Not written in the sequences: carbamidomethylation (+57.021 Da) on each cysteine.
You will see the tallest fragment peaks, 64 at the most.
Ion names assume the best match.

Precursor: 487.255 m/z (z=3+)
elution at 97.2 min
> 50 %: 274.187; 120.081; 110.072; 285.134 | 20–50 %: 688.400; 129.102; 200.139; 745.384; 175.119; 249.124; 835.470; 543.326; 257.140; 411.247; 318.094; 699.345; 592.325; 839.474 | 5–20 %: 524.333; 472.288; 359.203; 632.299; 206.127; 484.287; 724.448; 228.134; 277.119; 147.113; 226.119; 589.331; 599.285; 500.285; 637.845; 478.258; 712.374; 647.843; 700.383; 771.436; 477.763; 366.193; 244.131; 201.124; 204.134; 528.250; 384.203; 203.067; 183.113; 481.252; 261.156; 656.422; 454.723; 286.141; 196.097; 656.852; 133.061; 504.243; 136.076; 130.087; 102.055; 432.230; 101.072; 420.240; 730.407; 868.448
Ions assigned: 102.055 = Imm-E | 110.072 = Imm-H | 120.081 = Imm-F | 175.119 = y1 | 183.113 = int(SL-H2O) | 201.124 = int(SL) | 203.067 = int(N[Deamidated]S) | 206.127 = y3++ | 244.131 = int(DK) | 249.124 = a2 | 274.187 = y2 | 277.119 = b2 | 411.247 = y3 | 420.240 = y7++ | 481.252 = precursor-H2O+++ | 484.287 = y8++ | 524.333 = y4 | 592.325 = y10++ | 647.843 = y11-H2O++ | 656.852 = y11++ | 724.448 = y6 | 839.474 = y7
Interpretation: FETDKN[Deamidated]SLLHVR 0.99
Modifications: deamidation on N6
Calculated monoisotopic mass: 1458.7467 Da
Matched intensity: 44%
Bonds covered: 9 of 11
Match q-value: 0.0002
Observed mass: 1458.743 Da

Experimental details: Conditions of this sample: organism: Synechococcus; treatment: cyanophage infection. Proteins were digested with trypsin. Spectra were recorded on Q Exactive using HCD fragmentation.